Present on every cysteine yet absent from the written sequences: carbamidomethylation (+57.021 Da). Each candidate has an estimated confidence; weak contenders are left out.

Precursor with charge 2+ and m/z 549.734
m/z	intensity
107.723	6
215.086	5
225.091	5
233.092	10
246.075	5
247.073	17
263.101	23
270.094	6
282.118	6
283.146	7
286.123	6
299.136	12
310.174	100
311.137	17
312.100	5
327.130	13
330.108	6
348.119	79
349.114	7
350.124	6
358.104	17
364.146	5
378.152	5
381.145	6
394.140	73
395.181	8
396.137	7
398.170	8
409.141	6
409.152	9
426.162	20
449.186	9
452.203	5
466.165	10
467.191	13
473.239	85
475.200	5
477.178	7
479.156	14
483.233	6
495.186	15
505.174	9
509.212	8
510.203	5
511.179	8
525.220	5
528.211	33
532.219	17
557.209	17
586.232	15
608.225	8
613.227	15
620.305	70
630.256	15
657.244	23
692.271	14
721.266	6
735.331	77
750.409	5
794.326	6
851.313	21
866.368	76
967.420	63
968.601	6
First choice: MTMDFYYK
Est. probability: 99%
Modified residues: none
Formula: C51H71N9O14S2
Calculated mass: 1097.4562 Da
Explained intensity: 66%
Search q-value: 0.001
Protein match: Complement C3 (LOC113049641, A0A6P6K6U1)
Position in protein: 1367-1374
Fragment matches: 310.174 (y2) | 473.239 (y3) | 348.119 (int(TMD)) | 735.331 (y5) | 866.368 (y6) | 394.140 (int(MDF)) | 620.305 (y4) | 967.420 (y7) | 263.101 (int(DF)) | 426.162 (int(DFY)) | 311.137 (int(FY)) | 247.073 (int(MD)) | 495.186 (int(TMDF)) | 479.156 (b4) | 327.130 (int(YY)) | 299.136 (int(YY-CO)) | 233.092 (b2) | 608.225 (b5-H2O) | 330.108 (int(TMD-H2O)) | 475.200 (y7-H2O 2+) | 215.086 (b2-H2O)

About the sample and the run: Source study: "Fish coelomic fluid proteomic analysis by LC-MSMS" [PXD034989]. Proteins were subjected to digestion with trypsin. MS/MS acquired on timsTOF Pro.